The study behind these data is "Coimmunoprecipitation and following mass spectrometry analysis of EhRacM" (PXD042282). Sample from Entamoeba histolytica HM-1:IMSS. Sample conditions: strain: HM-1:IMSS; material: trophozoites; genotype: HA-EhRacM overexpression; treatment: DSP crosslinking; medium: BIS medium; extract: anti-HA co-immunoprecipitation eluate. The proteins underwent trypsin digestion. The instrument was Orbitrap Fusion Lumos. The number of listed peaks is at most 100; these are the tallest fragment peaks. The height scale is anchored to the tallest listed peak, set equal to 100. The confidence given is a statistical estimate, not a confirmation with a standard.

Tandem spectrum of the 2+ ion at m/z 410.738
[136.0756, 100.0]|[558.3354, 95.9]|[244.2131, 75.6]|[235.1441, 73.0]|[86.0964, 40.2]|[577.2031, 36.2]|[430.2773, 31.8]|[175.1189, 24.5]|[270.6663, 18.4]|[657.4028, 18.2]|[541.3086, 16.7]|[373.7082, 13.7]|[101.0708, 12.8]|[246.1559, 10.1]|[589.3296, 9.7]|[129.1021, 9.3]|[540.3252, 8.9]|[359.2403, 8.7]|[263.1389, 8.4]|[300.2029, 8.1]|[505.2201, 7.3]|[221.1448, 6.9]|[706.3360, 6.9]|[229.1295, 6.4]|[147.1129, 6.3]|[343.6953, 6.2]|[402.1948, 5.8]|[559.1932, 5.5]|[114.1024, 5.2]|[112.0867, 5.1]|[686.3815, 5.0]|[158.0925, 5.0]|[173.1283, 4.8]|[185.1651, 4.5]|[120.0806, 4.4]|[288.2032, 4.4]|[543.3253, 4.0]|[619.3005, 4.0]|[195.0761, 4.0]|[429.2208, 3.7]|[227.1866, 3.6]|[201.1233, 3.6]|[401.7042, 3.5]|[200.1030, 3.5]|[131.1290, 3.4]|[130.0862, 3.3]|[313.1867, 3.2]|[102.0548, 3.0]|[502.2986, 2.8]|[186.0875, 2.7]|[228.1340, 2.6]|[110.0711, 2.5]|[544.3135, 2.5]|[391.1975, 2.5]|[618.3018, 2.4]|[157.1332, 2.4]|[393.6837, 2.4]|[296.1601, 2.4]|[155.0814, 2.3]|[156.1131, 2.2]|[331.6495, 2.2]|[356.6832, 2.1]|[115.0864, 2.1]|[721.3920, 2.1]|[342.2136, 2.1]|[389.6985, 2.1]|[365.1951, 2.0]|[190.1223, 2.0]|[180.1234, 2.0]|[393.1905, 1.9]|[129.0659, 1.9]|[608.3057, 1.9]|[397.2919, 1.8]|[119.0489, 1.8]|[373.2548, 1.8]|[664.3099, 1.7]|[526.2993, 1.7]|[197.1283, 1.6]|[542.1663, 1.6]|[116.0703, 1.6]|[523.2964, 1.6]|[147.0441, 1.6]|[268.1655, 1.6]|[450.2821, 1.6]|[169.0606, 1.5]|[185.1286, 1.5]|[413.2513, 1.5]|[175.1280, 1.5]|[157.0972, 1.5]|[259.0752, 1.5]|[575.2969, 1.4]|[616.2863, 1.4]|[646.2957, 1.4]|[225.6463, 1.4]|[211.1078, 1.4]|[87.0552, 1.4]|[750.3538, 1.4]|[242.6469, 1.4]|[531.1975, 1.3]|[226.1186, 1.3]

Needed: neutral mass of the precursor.
819.461 Da, from (m/z − 1.00728) × 2.

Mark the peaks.
- L/I immonium, 86.0964
- Q immonium, 101.0708
- R-NH3 immonium, 112.0867
- Y immonium, 136.0756
- internal-AI-CO, 157.1332
- y1-NH3, 158.0925
- y1, 175.1189
- internal-AI, 185.1286
- internal-QA, 200.1030
- internal-VQ, 228.1340
- y2-NH3, 229.1295
- a2, 235.1441
- y2, 246.1559
- b2, 263.1389
- internal-QAI, 313.1867
- y3-NH3, 342.2136
- y3, 359.2403
- b3, 391.1975
- y4-NH3, 413.2513
- y4, 430.2773
- y5-NH3, 541.3086
- y5, 558.3354
- y6, 657.4028

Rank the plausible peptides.
YVQAIAR [99%]